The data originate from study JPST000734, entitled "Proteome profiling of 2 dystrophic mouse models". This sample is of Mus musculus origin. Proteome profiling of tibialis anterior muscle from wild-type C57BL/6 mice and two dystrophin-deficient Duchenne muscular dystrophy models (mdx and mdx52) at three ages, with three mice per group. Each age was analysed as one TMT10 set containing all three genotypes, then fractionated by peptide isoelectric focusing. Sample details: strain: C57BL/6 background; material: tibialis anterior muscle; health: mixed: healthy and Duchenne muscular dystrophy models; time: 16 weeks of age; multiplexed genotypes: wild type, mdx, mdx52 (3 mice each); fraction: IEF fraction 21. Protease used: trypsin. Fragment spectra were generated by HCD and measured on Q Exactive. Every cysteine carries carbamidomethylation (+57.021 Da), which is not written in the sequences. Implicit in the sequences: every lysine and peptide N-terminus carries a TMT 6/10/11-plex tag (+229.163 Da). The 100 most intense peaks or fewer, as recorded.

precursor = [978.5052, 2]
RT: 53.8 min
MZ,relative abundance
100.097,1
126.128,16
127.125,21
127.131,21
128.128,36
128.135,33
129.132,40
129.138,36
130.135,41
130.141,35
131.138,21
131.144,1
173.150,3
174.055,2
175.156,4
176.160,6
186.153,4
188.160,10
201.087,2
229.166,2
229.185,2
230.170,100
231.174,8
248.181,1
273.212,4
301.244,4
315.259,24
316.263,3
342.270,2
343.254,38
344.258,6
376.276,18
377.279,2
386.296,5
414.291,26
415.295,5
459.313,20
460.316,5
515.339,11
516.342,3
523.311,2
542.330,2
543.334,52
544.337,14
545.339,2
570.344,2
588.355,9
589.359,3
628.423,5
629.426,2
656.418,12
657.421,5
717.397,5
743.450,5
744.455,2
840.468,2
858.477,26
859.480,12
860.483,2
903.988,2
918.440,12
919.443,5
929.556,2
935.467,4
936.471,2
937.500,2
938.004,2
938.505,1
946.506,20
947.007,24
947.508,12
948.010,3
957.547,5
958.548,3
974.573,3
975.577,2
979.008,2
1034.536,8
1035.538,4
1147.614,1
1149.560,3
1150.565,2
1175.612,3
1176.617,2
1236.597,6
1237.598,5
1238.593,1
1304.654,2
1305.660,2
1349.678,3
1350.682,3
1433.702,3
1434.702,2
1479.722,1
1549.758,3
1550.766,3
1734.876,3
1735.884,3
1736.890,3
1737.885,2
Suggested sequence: LAEISDVW[+31.9898]EEM[+15.9949]K
Reliability: fairly confident, 90%
Modified residues: dioxidation on W8 and oxidation on M11 | Matched intensity: 90% | Backbone bonds with an ion: 11 of 11 | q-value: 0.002 | Neutral mass: 1954.996 Da
Interpreted peaks: 376.276 = y1; 523.311 = y2; 343.254 = b1; 414.291 = b2; 543.334 = b3; 656.418 = b4; 743.450 = b5; 858.477 = b6; 957.547 = b7; 1175.612 = b8; 1304.654 = b9; 1433.702 = b10; 459.313 = y2-CH4SO; 588.355 = y3-CH4SO; 717.397 = y4-CH4SO; 935.467 = y5-CH4SO; 1034.536 = y6-CH4SO; 1149.560 = y7-CH4SO; 1236.597 = y8-CH4SO; 1349.678 = y9-CH4SO; 1549.758 = y11-CH4SO; 840.468 = b6-H2O; 315.259 = a1; 386.296 = a2; 515.339 = a3; 628.423 = a4; 929.556 = a7; 1147.614 = a8; 946.506 = p-CH4SO^2; 201.087 = internal AE; 230.170 = cleaved tag; 126.128 = reporter; 127.125 = reporter; 127.131 = reporter; 128.128 = reporter; 128.135 = reporter; 129.132 = reporter; 129.138 = reporter; 130.135 = reporter; 130.141 = reporter; 131.138 = reporter; 131.144 = reporter; 231.174 = cleaved tag M+1; 316.263 = a1 M+1; 344.258 = b1 M+1; 377.279 = y1 M+1; 415.295 = b2 M+1; 460.316 = y2-CH4SO M+1; 516.342 = a3 M+1; 544.337 = b3 M+1; 545.339 = b3 M+2; 589.359 = y3-CH4SO M+1; 629.426 = a4 M+1; 657.421 = b4 M+1; 744.455 = b5 M+1; 859.480 = b6 M+1; 860.483 = b6 M+2; 936.471 = y5-CH4SO M+1; 947.007 = p-CH4SO^2 M+1; 947.508 = p-CH4SO^2 M+2; 948.010 = p-CH4SO^2 M+3; 958.548 = b7 M+1; 1035.538 = y6-CH4SO M+1; 1150.565 = y7-CH4SO M+1; 1176.617 = b8 M+1; 1237.598 = y8-CH4SO M+1; 1238.593 = y8-CH4SO M+2; 1305.660 = b9 M+1; 1350.682 = y9-CH4SO M+1; 1434.702 = b10 M+1; 1550.766 = y11-CH4SO M+1